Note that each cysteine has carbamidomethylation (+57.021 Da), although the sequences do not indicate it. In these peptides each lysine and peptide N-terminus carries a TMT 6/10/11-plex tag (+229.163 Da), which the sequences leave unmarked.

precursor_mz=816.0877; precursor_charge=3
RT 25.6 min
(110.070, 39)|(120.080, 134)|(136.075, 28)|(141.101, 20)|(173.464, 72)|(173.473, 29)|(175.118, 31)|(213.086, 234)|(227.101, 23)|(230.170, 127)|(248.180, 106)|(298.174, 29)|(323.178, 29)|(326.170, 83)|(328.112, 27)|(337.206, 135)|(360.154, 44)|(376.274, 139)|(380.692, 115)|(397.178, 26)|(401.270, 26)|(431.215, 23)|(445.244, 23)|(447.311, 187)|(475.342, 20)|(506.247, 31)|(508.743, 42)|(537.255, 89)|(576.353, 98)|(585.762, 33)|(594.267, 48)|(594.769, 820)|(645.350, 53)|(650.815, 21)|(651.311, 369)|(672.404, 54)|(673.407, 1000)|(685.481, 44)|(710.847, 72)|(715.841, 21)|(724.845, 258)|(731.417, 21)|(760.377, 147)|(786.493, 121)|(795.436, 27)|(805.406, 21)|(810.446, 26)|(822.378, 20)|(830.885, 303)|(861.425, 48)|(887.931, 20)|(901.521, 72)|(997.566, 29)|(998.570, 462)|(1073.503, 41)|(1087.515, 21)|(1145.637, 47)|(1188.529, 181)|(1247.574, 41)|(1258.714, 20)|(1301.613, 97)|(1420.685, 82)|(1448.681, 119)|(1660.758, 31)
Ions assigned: 376.274: y1 | 447.311: y2 | 576.353: y3 | 673.407: y4 | 337.206: y4++ | 786.493: y5 | 901.521: y6 | 998.570: y7 | 1145.637: y8 | 1258.714: y9 | 645.350: b4 | 323.178: b4++ | 760.377: b5 | 380.692: b5++ | 861.425: b6 | 431.215: b6++ | 1073.503: b8 | 537.255: b8++ | 1188.529: b9 | 594.769: b9++ | 1301.613: b10 | 651.311: b10++ | 1448.681: b11 | 724.845: b11++ | 1660.758: b13 | 830.885: b13++ | 585.762: b9-H2O++ | 715.841: b11-H2O++ | 822.378: b13-NH3++ | 1420.685: a11 | 213.086: internal-PD | 227.101: internal-PE | 326.170: internal-PDI | 328.112: internal-PDD | 360.154: internal-FPD | 120.080: immonium F | 230.170: tag ion
Suggested sequence: RGSDDTPDDLFPDIPEAK
Posterior probability: 0.99
Also possible: none close
PTMs: only the fixed ones | Elemental formula: C101[13C]8H170N24[15N]2O37 | Calculated mass: 2445.2429 Da | Explained intensity: 86% | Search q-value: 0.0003 | Organism: Chaetomium thermophilum | Precursor neutral mass: 2445.241 Da | Residues the ladder does not order: R1-D4, P7-D8

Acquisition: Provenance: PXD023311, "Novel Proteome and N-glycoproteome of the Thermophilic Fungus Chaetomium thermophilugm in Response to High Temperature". In terms of species, the sample is from Thermochaetoides thermophila. Digestion was done with trypsin. Acquisition: HCD on Q Exactive Plus.